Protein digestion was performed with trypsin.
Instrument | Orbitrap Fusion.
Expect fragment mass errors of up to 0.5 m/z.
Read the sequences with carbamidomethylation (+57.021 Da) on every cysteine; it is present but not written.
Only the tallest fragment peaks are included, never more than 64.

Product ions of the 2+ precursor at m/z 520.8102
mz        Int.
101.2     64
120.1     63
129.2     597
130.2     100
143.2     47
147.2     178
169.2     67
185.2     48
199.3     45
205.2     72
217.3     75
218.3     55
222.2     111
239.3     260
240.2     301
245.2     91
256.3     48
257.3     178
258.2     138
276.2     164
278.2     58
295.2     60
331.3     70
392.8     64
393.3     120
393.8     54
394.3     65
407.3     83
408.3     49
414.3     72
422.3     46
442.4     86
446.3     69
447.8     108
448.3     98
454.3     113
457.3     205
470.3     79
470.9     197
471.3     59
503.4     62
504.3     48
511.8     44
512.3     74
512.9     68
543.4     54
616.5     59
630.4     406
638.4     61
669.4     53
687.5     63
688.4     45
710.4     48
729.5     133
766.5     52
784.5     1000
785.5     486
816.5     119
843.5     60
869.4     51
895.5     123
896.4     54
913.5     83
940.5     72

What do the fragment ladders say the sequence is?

The precursor's neutral mass is 1039.606 Da, given m/z 520.8102 and charge 2+.

Reading the y ions from the C-terminus, with water plus a proton (19.018) as the start:
y1 147.2: +128.2 = K/Q
y3 331.3: +184.1 = possibly A + L/I, or P + S (order not shown)
y4 446.3: +115.0 = D
y6 616.5: +170.2 = possibly A + V, or G + L/I (order not shown)
y7 687.5: +71.0 = A
y8 784.5: +97.0 = P
Between the last y ion and the whole peptide (MH+): 256.1 = maybe K/Q + K/Q

Take a proton (1.007) as the start and read the b series from the N-terminus:
b2 257.3: +256.3 = maybe K/Q + K/Q
b(n) 710.4: +453.1 = residues left unassigned
From the end of the b ladder to the whole peptide (MH+, less water): 312.2 = maybe R + R

These steps get as far as [256.3 Da]PA[170.2 Da]D[184.1 Da](K/Q), leaving the gaps open.

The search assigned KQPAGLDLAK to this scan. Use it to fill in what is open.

256.3 = KQ (calculated 256.154)
170.2 = GL (calculated 170.106)
184.1 = LA (calculated 184.121)
The whole peptide comes to 1039.603 Da, against 1039.606 measured.

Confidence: secure, 99%
Assigned peaks: 101.2 = a1, 129.2 = y1-H2O, 147.2 = y1, 239.3 = b2-H2O, 240.2 = b2-NH3, 257.3 = b2, 331.3 = y3, 392.8 = y8++, 407.3 = b4-H2O, 446.3 = y4, 447.8 = b9++ or y9-H2O++, 454.3 = a5, 616.5 = y6, 669.4 = y7-H2O, 687.5 = y7, 710.4 = b7, 766.5 = y8-H2O, 784.5 = y8, 785.5 = y8 isotope, 895.5 = y9-NH3, 896.4 = y9-NH3 isotope